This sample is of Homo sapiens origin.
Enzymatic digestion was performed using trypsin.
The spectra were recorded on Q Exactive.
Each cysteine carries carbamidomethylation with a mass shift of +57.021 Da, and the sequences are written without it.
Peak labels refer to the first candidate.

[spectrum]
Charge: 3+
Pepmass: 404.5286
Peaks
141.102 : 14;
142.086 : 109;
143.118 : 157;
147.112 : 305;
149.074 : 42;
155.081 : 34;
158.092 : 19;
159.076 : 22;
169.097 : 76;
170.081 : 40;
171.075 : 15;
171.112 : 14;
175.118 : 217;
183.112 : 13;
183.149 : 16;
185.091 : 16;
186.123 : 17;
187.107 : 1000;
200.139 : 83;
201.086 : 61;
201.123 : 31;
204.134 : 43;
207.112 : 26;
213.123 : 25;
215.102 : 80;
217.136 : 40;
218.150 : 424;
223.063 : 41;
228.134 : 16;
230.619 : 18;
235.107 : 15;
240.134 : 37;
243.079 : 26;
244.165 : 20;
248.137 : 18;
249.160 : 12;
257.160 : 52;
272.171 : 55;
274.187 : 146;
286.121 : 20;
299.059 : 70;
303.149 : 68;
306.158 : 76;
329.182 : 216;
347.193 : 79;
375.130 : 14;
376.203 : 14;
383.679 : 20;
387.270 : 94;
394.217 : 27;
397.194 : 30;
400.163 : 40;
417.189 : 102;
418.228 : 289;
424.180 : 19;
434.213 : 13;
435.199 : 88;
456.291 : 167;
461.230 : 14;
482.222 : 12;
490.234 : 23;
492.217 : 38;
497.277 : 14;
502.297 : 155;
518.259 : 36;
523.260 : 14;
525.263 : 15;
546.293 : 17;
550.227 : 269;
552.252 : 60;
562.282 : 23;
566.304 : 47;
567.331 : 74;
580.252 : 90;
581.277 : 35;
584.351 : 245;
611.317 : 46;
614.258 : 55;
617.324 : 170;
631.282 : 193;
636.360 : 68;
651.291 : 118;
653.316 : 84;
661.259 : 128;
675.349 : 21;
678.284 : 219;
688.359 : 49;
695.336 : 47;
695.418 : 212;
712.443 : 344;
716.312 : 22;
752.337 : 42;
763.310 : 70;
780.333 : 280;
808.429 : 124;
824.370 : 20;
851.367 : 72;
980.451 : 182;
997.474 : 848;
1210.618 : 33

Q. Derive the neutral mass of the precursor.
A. Neutral mass = 3 × (m/z − 1.00728) = 1210.564 Da.

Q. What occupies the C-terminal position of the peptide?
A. K (lysine).

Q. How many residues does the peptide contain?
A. 10 amino acid residues.

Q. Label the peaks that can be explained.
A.
y(1): 147.11
y(2): 218.15
y(3): 347.19
y(4): 418.23
y(6): 695.34
y(8): 997.47
b(2): 215.10
b(3): 375.13
b(5): 631.28
y(2)-H2O: 200.14
y(2)-NH3: 201.12
y(3)-H2O: 329.18
y(8)-NH3: 980.45
y(8)-H2O 2+: 490.23
b(5)-NH3: 614.26
a(2): 187.11
int(AE): 201.09
int(YA-CO): 207.11
int(YA): 235.11
int(K[Methyl]N): 257.16
int(CK[Methyl]): 303.15
int(CK[Methyl]N): 417.19
int(CK[Methyl]NY): 580.25

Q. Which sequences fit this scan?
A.
#1 DVCK[Methyl]NYAEAK	highly likely, 90%

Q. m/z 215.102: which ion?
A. Peak m/z 215.102 -> b(2): the first 2 residues (DV), charge 1+.